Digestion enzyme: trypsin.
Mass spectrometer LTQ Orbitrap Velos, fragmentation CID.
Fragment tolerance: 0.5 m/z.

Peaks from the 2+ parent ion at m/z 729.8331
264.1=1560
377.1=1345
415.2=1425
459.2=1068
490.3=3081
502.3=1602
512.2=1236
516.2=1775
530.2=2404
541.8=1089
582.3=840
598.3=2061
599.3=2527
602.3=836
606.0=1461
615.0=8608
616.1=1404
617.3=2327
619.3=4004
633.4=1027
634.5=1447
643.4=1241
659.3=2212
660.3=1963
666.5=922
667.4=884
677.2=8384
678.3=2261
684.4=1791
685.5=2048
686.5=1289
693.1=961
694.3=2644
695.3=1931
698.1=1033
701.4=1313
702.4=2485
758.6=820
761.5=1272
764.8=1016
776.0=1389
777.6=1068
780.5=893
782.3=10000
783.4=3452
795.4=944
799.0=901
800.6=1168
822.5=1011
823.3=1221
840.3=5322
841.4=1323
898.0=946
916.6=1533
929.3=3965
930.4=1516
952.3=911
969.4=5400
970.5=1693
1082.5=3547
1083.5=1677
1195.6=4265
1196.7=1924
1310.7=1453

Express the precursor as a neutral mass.
With 1.00728 as the proton mass, (m/z − 1.00728) × 2 = 1457.652 Da.

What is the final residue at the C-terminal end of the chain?
That is methionine (M).

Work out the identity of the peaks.
  264.1 y2+
  377.1 y3+
  459.2 b4+
  490.3 y4+
  512.2 b5-H2O+
  530.2 b5+
  619.3 y5+
  659.3 b6-H2O+
  677.2 b6+
  678.3 b6+ isotope
  782.3 y6+
  783.4 y6+ isotope
  823.3 b7-NH3+
  840.3 b7+
  841.4 b7+ isotope
  929.3 y7+
  930.4 y7+ isotope
  952.3 b8-NH3+
  969.4 b8+
  970.5 b8+ isotope
  1082.5 b9+
  1083.5 b9+ isotope
  1195.6 b10+
  1196.7 b10+ isotope

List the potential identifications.
DQQSAFYEILNM
Estimated probability: 99%

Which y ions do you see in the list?
y2, y3, y4, y5, y6 and y7.